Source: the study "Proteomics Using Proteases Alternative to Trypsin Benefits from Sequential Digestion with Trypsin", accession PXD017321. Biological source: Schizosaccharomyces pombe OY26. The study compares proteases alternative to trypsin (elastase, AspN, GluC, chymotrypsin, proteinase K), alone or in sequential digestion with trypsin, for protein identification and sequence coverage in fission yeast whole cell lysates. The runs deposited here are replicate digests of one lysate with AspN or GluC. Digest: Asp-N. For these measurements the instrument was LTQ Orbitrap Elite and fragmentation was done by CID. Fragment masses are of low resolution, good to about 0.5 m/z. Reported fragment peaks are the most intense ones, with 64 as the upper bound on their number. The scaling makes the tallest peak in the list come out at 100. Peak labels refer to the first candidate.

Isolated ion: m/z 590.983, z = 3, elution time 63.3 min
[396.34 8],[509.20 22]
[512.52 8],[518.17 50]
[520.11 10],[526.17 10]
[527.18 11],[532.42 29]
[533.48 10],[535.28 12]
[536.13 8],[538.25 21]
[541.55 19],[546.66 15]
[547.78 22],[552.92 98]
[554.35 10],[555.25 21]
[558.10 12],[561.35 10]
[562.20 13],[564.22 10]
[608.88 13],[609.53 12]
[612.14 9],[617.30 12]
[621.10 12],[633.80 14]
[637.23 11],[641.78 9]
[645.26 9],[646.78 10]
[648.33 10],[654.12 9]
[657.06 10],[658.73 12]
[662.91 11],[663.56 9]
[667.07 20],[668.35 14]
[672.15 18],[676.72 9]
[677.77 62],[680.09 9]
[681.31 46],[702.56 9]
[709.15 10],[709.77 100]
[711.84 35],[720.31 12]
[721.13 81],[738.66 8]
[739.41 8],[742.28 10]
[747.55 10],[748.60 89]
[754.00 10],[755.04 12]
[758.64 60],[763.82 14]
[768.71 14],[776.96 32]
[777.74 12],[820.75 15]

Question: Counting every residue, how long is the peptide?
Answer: The peptide is 16 residues long.

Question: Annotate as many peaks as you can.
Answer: b10++ (535.28), b5 (555.25), y11++ (608.88), b6 (668.35), y12++ (677.77), y6 (702.56), y13++ (721.13), b14++ (776.96)

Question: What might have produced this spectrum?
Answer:
#1 DSQSHISGRTLKEISL (confidence 0.99)

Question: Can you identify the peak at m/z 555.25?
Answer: m/z 555.25 = b5; the first 5 residues (DSQSH), charge 1+.

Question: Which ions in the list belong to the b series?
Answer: b5, b6, b10 and b14.

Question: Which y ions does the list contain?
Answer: y6, y11, y12 and y13.